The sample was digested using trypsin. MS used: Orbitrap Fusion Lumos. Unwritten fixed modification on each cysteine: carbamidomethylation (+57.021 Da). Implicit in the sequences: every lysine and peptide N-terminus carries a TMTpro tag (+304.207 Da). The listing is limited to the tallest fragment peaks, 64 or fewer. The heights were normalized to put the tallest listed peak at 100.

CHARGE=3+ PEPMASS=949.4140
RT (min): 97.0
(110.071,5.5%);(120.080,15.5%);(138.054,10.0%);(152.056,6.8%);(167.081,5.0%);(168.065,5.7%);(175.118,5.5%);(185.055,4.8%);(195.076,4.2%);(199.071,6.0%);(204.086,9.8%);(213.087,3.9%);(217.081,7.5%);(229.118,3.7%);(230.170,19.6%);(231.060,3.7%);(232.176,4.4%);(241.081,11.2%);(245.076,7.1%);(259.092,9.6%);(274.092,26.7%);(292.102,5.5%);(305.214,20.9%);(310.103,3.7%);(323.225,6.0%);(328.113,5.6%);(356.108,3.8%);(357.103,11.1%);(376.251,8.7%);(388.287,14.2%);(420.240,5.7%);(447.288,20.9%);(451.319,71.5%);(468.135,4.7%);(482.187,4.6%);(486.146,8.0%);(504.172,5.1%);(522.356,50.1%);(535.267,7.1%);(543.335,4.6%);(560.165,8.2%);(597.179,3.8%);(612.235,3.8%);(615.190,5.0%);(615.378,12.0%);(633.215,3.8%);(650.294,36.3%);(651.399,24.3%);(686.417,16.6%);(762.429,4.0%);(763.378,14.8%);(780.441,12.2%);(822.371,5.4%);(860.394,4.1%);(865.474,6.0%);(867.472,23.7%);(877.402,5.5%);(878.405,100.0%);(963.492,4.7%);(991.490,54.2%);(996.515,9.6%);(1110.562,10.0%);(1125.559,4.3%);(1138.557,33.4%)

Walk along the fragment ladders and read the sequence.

The precursor m/z of 949.4140 at charge 3+ translates to a neutral mass of 2845.220 Da.

Starting from water plus a proton (19.018), the y series reads from the C-terminus:
y1 451.319: +432.301 = K(+304.21)
y2 522.356: +71.037 = A
y3 651.399: +129.043 = E
y4 780.441: +129.042 = E
y5 867.472: +87.031 = S
y6 996.515: +129.043 = E
y7 1125.559: +129.044 = E
Beyond the last y ion, up to the whole peptide (MH+): 1720.67 = a gap (residues unknown)

Start at 1.007 (a proton) and follow the b series from the N-terminus:
b1 420.240: +419.233 = D with the terminal +304.21
b2 535.267: +115.027 = D
b3 650.294: +115.027 = D
b4 763.378: +113.084 = L/I
b5 878.405: +115.027 = D
b6 991.490: +113.085 = L/I
b7 1138.557: +147.067 = F

The complement of y 1125.559 lies 583.12 from b 1138.557: a gap (residues unknown)

That gives DDDLDLF[gap 583.12]EESEEAK; these steps do not settle the rest. L = Leu or Ile.

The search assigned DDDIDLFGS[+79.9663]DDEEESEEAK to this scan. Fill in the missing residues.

GS[+79.9663]DDE weighs 583.116, for the gap of 583.12.
Its calculated mass is 2845.220 Da, and the precursor gives 2845.220.

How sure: very high
Annotated peaks: 120.08 = F immonium, 199.07 = internal-ES-H2O, 217.08 = internal-ES, 229.12 = internal-DI, 231.06 = internal-DD, 241.08 = internal-EE-H2O, 245.08 = internal-DE, 259.09 = internal-EE, 305.21 = tag ion, 420.24 = b1, 451.32 = y1, 522.36 = y2, 535.27 = b2, 650.29 = b3, 651.40 = y3, 762.43 = y4-H2O, 763.38 = b4, 780.44 = y4, 860.39 = b5-H2O, 867.47 = y5, 878.41 = b5, 963.49 = a6, 991.49 = b6, 996.52 = y6, 1110.56 = a7, 1125.56 = y7, 1138.56 = b7